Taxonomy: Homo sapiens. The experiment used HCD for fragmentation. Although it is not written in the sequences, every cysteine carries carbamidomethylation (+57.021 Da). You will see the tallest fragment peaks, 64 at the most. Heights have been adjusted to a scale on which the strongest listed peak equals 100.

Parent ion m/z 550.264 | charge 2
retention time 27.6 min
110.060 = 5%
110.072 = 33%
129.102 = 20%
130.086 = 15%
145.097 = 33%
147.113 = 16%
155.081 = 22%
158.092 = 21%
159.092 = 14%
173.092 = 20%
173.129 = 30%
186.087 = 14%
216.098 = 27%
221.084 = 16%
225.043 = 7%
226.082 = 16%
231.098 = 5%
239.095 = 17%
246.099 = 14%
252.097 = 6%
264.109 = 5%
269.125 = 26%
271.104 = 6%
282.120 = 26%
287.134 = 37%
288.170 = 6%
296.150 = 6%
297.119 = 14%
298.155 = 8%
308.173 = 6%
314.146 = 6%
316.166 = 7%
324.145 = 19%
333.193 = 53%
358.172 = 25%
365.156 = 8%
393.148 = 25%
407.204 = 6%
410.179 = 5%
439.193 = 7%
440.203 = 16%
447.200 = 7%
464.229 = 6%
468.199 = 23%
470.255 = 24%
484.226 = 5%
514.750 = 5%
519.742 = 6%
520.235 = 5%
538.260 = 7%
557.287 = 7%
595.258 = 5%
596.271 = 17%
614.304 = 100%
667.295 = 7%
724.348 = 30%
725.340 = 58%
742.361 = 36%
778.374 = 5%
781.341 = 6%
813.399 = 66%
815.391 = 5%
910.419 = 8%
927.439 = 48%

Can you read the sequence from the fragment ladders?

Precursor neutral mass is 1098.513 Da (m/z 550.264, charge state 2+).

y ions in order from the C-terminus, measured from water plus a proton (19.018):
y1 147.113: +128.095 = K
y2 333.193: +186.080 = W
y3 470.255: +137.062 = H
y4 557.287: +87.032 = S
y5 614.304: +57.017 = G
y6 742.361: +128.057 = Q
y7 813.399: +71.038 = A
y8 927.439: +114.040 = N
Remainder from the last y ion to MH+: 172.08 = a gap (could be A + T, in either order)

Beginning at a proton (1.007), read the b ions from the N-terminus:
b2 173.092: +172.085 = a gap (could be A + T, in either order)
b3 287.134: +114.042 = N
b4 358.172: +71.038 = A

Sequence with mass gaps: [gap 172.085]NAQGSHWK.

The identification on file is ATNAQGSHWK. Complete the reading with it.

The gap of 172.085 is AT, calculated 172.085.
Peptide mass: 1098.521 Da (calculated).

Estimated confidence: good
Labelled peaks: immonium H = 110.072 | y1-H2O = 129.102 | y1-NH3 = 130.086 | a2 = 145.097 | y1 = 147.113 | b2-H2O = 155.081 | internal-NA-CO = 158.092 | immonium W = 159.092 | b2 = 173.092 | internal-NA = 186.087 | internal-TN = 216.098 | internal-GSH-H2O = 264.109 | b3-H2O = 269.125 | internal-GSH = 282.120 | b3 = 287.134 | internal-HW-CO = 296.150 | internal-NAQ = 314.146 | y2-NH3 = 316.166 | internal-HW = 324.145 | y2 = 333.193 | b4 = 358.172 | y7^2+ = 407.204 | internal-QGSH = 410.179 | y8^2+ = 464.229 | internal-GSHW = 468.199 | y3 = 470.255 | y9^2+ = 514.750 | y4 = 557.287 | y5 = 614.304 | y6-H2O = 724.348 | y6-NH3 = 725.340 | y6 = 742.361 | y7 = 813.399 | y8-NH3 = 910.419 | y8 = 927.439